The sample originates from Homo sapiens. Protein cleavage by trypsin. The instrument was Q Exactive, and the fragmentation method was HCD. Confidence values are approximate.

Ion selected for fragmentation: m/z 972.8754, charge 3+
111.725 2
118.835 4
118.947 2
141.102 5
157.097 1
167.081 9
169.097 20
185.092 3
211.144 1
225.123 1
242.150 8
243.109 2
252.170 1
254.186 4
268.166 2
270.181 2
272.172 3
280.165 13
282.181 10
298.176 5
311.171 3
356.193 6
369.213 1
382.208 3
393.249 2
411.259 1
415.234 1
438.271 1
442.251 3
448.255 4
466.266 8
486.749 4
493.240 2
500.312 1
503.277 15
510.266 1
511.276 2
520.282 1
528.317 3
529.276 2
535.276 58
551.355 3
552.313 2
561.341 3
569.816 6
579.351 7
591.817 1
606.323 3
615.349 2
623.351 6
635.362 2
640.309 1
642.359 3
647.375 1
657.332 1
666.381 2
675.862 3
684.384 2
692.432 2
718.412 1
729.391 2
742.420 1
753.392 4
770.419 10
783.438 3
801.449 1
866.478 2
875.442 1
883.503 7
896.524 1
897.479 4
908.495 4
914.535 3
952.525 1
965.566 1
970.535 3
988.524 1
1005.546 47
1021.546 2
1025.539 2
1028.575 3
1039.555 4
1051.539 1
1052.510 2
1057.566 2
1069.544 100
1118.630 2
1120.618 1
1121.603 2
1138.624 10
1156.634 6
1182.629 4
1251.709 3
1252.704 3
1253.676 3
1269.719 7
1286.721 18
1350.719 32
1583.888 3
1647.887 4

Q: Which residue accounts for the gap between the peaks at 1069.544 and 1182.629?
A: The spacing comes out at 113.085. That corresponds to leucine or isoleucine (L/I), residue mass 113.084.

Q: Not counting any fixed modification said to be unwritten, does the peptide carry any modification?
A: Affirmative: oxidation on M24.

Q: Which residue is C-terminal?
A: Arginine [R].

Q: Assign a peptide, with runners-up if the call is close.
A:
- IQNPVAFLSSVLPSLPAIPPTNAM(ox)GLPR	99%

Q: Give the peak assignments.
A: 141.102 (int PA-CO); 157.097 (int PS-CO); 167.081 (int PS-H2O); 169.097 (int PA); 185.092 (int PS); 211.144 (int LP); 225.123 (b2-NH3); 242.150 (b2); 243.109 (int QN); 268.166 (int PVA); 272.172 (y2); 280.165 (int LPS-H2O); 282.181 (int LPA); 298.176 (int LPS); 311.171 (int NPV); 356.193 (b3); 369.213 (int SLPA); 382.208 (int NPVA); 411.259 (int LPSL); 415.234 (int PVAF); 466.266 (int PSLPA); 486.749 (y9++); 503.277 (y10-CH4SO++); 528.317 (int PVAFL); 535.276 (y10++); 552.313 (b5); 579.351 (int PSLPAI); 591.817 (y11++); 606.323 (b6-NH3); 615.349 (int PVAFLS); 623.351 (b6); 675.862 (y13++); 742.420 (a7); 753.392 (b7-NH3); 770.419 (b7); 866.478 (b8-NH3); 875.442 (y8); 883.503 (b8); 908.495 (y9-CH4SO); 952.525 (b9-H2O); 970.535 (b9); 1005.546 (y10-CH4SO); 1039.555 (b10-H2O); 1051.539 (y10-H2O); 1052.510 (y10-NH3); 1057.566 (b10); 1069.544 (y10); 1118.630 (y11-CH4SO); 1138.624 (b11-H2O); 1156.634 (b11); 1182.629 (y11); 1251.709 (b12-H2O); 1252.704 (b12-H2O 13C); 1253.676 (y12); 1269.719 (b12); 1286.721 (y13-CH4SO); 1350.719 (y13); 1583.888 (y16-CH4SO); 1647.887 (y16)

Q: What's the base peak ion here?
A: The ion observed at m/z 1069.544 is y10. It represents the last 10 residues (PPTNAMGLPR), charge 1+.